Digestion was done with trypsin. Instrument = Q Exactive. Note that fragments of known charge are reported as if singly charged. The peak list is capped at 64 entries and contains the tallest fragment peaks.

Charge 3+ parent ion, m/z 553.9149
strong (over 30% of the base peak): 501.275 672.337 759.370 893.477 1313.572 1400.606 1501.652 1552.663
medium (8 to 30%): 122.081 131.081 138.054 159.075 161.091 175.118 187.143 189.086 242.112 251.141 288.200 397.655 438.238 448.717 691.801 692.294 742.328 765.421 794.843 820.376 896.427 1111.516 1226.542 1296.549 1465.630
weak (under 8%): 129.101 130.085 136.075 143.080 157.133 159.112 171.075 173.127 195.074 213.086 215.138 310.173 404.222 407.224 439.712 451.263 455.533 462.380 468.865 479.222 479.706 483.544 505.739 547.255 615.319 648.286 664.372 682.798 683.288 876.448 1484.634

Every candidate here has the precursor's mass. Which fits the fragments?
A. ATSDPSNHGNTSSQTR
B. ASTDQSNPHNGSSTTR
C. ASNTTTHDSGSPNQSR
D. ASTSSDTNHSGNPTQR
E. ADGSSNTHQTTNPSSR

Option D: ASTSSDTNHSGNPTQR.

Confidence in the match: 0.99
Labelled peaks: 175.118 -> y1, 404.222 -> y3, 501.275 -> y4, 251.141 -> y4++, 615.319 -> y5, 672.337 -> y6, 759.370 -> y7, 896.427 -> y8, 448.717 -> y8++, 505.739 -> y9++, 1111.516 -> y10, 1226.542 -> y11, 1313.572 -> y12, 1400.606 -> y13, 1501.652 -> y14, 794.843 -> y15++, 159.075 -> b2, 439.712 -> y8-H2O++, 547.255 -> y10-H2O++, 1296.549 -> y12-NH3, 648.286 -> y12-H2O++, 691.801 -> y13-H2O++, 692.294 -> y13-NH3++, 1484.634 -> y14-NH3, 742.328 -> y14-H2O++, 242.112 -> b3-H2O, 131.081 -> a2, 161.091 -> int ST-CO, 171.075 -> int ST-H2O, 189.086 -> int ST